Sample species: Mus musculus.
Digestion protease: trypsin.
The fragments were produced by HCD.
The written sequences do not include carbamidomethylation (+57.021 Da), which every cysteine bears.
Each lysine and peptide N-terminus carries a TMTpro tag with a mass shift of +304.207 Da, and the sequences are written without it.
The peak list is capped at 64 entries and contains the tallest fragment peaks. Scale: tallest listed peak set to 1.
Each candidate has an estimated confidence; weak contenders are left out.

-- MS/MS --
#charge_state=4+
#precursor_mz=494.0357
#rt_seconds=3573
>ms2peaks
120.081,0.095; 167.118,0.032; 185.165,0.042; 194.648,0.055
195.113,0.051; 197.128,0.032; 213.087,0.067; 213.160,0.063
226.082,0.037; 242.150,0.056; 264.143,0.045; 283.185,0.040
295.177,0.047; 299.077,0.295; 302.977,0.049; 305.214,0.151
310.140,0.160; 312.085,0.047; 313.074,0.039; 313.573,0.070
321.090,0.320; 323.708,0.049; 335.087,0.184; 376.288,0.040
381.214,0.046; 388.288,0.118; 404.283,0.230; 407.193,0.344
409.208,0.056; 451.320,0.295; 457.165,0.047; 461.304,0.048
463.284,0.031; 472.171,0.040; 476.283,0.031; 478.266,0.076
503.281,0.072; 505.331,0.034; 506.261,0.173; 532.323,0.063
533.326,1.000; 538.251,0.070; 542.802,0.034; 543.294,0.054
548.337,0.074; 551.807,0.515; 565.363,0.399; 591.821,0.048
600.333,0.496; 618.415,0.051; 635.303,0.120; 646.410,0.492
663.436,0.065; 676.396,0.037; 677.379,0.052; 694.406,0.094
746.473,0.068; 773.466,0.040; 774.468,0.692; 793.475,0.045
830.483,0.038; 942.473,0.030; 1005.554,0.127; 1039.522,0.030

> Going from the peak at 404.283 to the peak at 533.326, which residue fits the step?
They sit 129.043 apart, and that matches glutamate (E) (residue mass 129.043).

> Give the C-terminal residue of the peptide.
The residue is lysine (K).

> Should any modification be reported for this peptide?
No modification to report.

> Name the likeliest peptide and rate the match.
1. VELQPPPDVENK (almost certain)

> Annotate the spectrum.
167.118 -> int(PP-CO), 195.113 -> int(PP), 213.087 -> int(PD), 242.150 -> int(LQ), 283.185 -> y2^2+, 305.214 -> tag ion, 310.140 -> int(PPD), 376.288 -> a1, 404.283 -> b1, 407.193 -> int(PPPD), 409.208 -> int(PPDV), 451.320 -> y1, 503.281 -> y6^2+, 505.331 -> a2, 506.261 -> int(PPPDV), 533.326 -> b2, 538.251 -> int(PPDVE), 542.802 -> y7-H2O^2+, 543.294 -> y7-NH3^2+, 548.337 -> y2-NH3, 551.807 -> y7^2+, 565.363 -> y2, 591.821 -> y8-NH3^2+, 600.333 -> y8^2+, 618.415 -> a3, 635.303 -> int(PPPDVE), 646.410 -> b3, 676.396 -> y3-H2O, 677.379 -> y3-NH3, 694.406 -> y3, 746.473 -> a4, 774.468 -> b4, 793.475 -> y4, 1005.554 -> y6

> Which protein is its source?
MAP7 domain-containing protein 2 (Map7d2, A2AG50), residues 613 to 624.

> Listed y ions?
y1, y2, y3, y4, y6, y7 and y8.

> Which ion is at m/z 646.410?
m/z 646.410: b3, the first 3 residues (VEL), charge 1+.